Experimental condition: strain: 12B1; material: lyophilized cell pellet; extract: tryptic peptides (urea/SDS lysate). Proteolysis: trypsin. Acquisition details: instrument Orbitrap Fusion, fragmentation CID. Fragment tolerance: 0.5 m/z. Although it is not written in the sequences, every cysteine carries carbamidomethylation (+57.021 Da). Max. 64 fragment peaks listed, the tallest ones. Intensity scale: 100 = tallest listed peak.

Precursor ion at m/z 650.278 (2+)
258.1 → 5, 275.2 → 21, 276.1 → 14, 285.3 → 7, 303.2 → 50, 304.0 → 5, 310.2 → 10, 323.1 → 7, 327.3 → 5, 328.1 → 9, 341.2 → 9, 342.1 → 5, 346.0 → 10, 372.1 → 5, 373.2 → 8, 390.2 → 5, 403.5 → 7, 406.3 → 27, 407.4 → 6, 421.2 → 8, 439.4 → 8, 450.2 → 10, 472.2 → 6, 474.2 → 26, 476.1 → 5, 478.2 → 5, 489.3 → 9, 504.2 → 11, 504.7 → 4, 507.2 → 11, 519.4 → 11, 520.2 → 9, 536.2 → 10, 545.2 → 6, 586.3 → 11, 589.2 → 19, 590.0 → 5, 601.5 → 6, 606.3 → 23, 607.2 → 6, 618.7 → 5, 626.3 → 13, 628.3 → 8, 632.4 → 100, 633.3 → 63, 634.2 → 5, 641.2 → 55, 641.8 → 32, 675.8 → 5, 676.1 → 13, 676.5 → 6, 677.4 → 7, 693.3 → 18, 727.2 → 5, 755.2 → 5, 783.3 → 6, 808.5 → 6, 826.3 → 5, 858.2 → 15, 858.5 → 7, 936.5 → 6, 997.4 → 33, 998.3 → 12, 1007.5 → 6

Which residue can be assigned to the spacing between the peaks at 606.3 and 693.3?
Peak-to-peak difference 87.0; matches serine (S), residue mass 87.0.

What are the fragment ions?
ion	m/z
y2	275.2
y3	406.3
y3 isotope	407.4
b4-H2O	474.2
y4	519.4
b5-H2O	589.2
b5-H2O isotope	590.0
y5	606.3
b5	607.2
parent-H2O 2+	641.2
b6-H2O	676.1
y6	693.3
y8	936.5
a9	997.4
b9-H2O	1007.5

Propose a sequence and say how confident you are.
- ESM(+15.99)QDSSLMQK (99%)

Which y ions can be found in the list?
y2, y3, y4, y5, y6 and y8.